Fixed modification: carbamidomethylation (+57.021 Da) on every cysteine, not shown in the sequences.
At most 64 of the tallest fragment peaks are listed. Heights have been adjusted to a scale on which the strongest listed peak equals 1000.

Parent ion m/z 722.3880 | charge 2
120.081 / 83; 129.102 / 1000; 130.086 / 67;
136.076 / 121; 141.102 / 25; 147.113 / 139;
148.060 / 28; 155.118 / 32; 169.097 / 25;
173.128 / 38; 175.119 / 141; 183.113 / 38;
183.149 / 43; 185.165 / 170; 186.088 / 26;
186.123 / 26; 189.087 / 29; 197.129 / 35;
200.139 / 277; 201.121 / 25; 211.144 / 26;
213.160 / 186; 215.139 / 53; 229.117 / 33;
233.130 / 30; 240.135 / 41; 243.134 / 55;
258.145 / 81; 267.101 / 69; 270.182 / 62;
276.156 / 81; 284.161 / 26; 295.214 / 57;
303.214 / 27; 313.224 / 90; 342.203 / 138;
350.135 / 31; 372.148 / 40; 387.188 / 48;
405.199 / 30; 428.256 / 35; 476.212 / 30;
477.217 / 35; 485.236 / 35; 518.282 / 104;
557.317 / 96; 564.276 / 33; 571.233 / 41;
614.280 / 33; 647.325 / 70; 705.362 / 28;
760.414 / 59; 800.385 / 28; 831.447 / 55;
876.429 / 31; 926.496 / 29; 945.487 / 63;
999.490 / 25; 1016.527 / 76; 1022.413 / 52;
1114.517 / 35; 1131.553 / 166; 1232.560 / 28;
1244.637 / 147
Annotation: y1-H2O (129.102), b2 (200.139), y10 (1131.553), y11 (1244.637), y1 (147.113), y4 (518.282), b3 (313.224), y2 (276.156), y2-H2O (258.145), y9 (1016.527), y5 (647.325), y1-NH3 (130.086), y8 (945.487), y6 (760.414), b3-H2O (295.214), y7 (831.447), y3-H2O (387.188), b2-NH3 (183.113), b4 (428.256), y3 (405.199), b9 (926.496)
Top hit: AKIDANALELEEK (0.99)
Elemental formula: C62H106N16O23 | Calculated monoisotopic mass: 1442.7617 Da | Precursor mass error: -0.2 ppm | Matched intensity: 55% | Bonds covered: 11 of 12 | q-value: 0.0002 | Residues the ladder does not order: A1-K2

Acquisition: Protease used: trypsin. Fragmentation by HCD; spectra measured on Q Exactive HF.